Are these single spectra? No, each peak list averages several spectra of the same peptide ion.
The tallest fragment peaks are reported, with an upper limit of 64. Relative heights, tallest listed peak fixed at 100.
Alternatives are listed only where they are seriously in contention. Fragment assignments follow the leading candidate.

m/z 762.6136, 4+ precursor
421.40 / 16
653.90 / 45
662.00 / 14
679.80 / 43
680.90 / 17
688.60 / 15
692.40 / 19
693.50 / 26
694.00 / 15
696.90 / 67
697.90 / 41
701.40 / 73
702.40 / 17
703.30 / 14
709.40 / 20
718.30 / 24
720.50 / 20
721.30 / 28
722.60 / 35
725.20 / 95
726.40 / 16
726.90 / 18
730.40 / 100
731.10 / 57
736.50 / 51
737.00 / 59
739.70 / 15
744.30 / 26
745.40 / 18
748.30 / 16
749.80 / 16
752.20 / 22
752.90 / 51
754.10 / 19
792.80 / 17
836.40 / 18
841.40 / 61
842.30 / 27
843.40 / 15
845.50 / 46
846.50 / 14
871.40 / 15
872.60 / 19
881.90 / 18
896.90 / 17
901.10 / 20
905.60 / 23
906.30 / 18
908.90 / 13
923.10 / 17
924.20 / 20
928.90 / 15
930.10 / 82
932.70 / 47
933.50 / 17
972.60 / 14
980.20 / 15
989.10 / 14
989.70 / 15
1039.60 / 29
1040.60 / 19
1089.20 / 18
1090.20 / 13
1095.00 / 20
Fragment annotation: {"y7": 744.30, "y8": 841.40, "y13++": 679.80, "y14++": 748.30, "y16++": 896.90, "y17++": 932.70, "y18++": 989.10, "y19++": 1039.60, "y20++": 1089.20, "y25+++": 930.10, "b7": 871.40, "b14++": 845.50, "b19+++": 736.50, "b14-H2O++ or b22+++": 836.40, "b17++ or y18-H2O++": 980.20, "y8 isotope": 842.30}
Assignment: FLSHC[Carbamidomethyl]LLVTLAC[Carbamidomethyl]HHPGDFTPAMHASLD
Confidence in the match: 99%
Calculated mass: 3046.4252 Da
Intensity explained: 29%
Bonds covered: 10 of 26
Protein: Hemoglobin subunit alpha-1/2 (Hba1, P01946)
Residues: 101-127
Order not shown by the fragments: F1-L2, S3-L7, C12-H13, P15-T19, A21-D27

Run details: Organism: Rattus norvegicus. MS/MS fragmentation: CID. MS2 resolution: low (0.5 m/z tolerance).